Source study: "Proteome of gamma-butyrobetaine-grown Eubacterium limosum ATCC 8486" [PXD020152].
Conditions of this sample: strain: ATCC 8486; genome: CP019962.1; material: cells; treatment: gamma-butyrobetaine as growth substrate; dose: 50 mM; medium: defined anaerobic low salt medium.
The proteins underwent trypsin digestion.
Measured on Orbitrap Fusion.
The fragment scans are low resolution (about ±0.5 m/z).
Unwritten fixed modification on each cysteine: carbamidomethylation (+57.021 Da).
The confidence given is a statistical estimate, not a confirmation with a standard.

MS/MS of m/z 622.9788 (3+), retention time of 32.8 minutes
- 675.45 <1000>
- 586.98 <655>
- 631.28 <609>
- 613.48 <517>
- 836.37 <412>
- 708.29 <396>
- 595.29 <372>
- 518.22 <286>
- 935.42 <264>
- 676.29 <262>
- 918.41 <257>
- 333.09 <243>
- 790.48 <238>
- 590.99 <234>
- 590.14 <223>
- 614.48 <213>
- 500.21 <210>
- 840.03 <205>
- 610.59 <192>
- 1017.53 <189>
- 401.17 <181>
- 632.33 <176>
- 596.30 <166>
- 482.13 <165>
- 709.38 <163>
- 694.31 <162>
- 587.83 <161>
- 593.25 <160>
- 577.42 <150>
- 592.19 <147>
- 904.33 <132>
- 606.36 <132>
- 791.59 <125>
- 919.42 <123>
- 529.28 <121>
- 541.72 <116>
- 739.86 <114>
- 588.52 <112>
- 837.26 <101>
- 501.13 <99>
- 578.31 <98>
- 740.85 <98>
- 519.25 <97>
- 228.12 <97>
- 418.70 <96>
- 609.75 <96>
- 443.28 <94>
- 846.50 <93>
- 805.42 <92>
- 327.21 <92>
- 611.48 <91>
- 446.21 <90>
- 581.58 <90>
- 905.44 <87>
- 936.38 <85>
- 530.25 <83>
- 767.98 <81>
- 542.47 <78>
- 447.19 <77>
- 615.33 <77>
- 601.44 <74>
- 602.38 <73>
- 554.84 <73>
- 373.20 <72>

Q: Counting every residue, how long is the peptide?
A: 17 amino acid residues.

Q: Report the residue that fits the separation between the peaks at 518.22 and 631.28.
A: Measured gap 113.06 versus residue mass 113.08: a match to leucine or isoleucine (L/I).

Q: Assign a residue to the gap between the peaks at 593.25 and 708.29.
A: The spacing of 115.04 matches aspartate (D), whose residue mass is 115.03.

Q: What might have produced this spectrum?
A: STVTEIGPM[+15.9949]VQDFIGEK (confidence 99%)

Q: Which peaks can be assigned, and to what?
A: y12^2+ at 675.45, b6 at 631.28, y7 at 836.37, y6 at 708.29, b5 at 518.22, y8 at 935.42, y8-NH3 at 918.41, y3 at 333.09, y14^2+ at 790.48, b5-H2O at 500.21, y15^2+ at 840.03, b6 isotope at 632.33, y6 isotope at 709.38, y5 at 593.25, y8-NH3 isotope at 919.42, y9^2+ at 541.72, y13^2+ at 739.86, y7 isotope at 837.26, b5 isotope at 519.25, y7^2+ at 418.70, y4 at 446.21, y8 isotope at 936.38, b14^2+ at 767.98